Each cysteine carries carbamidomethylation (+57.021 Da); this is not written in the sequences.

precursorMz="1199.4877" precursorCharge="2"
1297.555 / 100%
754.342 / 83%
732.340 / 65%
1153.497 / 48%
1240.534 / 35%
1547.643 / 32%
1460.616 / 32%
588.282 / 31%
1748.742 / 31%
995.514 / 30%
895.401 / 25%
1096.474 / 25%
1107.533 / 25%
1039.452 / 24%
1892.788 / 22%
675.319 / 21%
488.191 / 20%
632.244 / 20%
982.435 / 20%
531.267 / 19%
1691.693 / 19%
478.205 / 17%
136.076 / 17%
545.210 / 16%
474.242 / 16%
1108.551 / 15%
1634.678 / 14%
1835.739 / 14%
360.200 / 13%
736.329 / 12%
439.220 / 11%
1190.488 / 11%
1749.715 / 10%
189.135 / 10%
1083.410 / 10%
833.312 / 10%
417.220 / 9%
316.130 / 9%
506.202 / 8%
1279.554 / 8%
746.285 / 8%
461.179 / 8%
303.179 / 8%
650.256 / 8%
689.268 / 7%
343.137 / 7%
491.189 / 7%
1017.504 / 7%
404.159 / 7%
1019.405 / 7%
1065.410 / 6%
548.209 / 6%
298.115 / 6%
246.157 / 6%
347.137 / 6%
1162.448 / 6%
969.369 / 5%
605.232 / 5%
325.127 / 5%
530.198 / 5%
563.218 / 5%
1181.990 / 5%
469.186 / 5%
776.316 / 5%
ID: GGGGGGYGSGGSSYGSGGGSYGSGGGGGGGR(+14.02), probability 90%
Elemental formula: C94H136N34O41 | Calculated mass: 2396.9602 Da | Explained intensity: 75% | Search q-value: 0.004 | Precursor neutral mass: 2396.961 Da
Annotated peaks:
ion	m/z
y1	189.135
y2	246.157
y3	303.179
y4	360.200
y5	417.220
y6	474.242
y7	531.267
y8	588.282
y9	675.319
y10	732.340
y11	895.401
y12	982.435
y13	1039.452
y14	1096.474
y15	1153.497
y16	1240.534
y17	1297.555
y18	1460.616
y19	1547.643
y20	1634.678
y21	1691.693
y22	1748.742
y23	1835.739
y24	1892.788
b6	343.137
b7	506.202
b8	563.218
b9	650.256
y17-H2O	1279.554
y25-H2O^2	1019.405
y30-NH3^2	1162.448
b6-H2O	325.127
b7-H2O	488.191
b8-H2O	545.210
b9-H2O	632.244
b10-H2O	689.268
b11-H2O	746.285
b12-H2O	833.312
b14-H2O	1083.410
a7	478.205
precursor-H2O^2	1190.488
Y immonium	136.076

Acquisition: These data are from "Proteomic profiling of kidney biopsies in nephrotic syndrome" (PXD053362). Taxonomy: Homo sapiens. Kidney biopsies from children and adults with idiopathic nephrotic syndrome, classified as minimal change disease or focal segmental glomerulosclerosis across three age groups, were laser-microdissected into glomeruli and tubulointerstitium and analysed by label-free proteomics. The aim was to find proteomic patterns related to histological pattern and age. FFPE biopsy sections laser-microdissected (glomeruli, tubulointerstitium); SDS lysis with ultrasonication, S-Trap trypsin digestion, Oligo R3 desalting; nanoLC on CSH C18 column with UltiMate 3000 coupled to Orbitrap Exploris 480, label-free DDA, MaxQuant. Experimental condition: material: laser-microdissected kidney biopsy tissue (FFPE); clinical group: idiopathic nephrotic syndrome. The protease here was trypsin. Measured on Orbitrap Exploris 480 (HCD).